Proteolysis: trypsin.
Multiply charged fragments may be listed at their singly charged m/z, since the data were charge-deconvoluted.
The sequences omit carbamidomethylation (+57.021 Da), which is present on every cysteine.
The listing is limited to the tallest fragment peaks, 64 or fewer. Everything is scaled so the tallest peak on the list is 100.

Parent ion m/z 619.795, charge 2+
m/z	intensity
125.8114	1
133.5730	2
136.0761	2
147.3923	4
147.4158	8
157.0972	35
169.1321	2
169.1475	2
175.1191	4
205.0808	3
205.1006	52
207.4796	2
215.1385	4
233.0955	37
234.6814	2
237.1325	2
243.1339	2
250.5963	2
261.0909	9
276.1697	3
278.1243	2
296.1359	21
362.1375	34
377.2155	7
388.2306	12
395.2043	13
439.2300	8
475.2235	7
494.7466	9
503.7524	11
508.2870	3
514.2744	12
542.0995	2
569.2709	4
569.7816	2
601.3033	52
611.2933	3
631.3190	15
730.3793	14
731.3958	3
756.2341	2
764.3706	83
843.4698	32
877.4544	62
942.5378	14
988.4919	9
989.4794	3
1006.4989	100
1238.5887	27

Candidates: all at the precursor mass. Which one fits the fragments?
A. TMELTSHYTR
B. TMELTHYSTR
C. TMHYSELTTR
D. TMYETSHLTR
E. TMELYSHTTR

Selected: E, TMELYSHTTR. b and y ion matches: 11 for A, 11 for B, 7 for C, 6 for D and 14 for E.

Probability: 0.99
Assignments: imm(Y) (136.0761); y1 (175.1191); a2 (205.1006); internal EL-CO (215.1385); b2 (233.0955); internal EL (243.1339); internal ME (261.0909); y2 (276.1697); b3 (362.1375); y3 (377.2155); y7++ (439.2300); b4 (475.2235); y8-H2O++ (494.7466); y8++ (503.7524); y4 (514.2744); y9++ (569.2709); y5 (601.3033); y6 (764.3706); y7 (877.4544); y8-H2O (988.4919); y8-NH3 (989.4794); y8 (1006.4989); prec (1238.5887)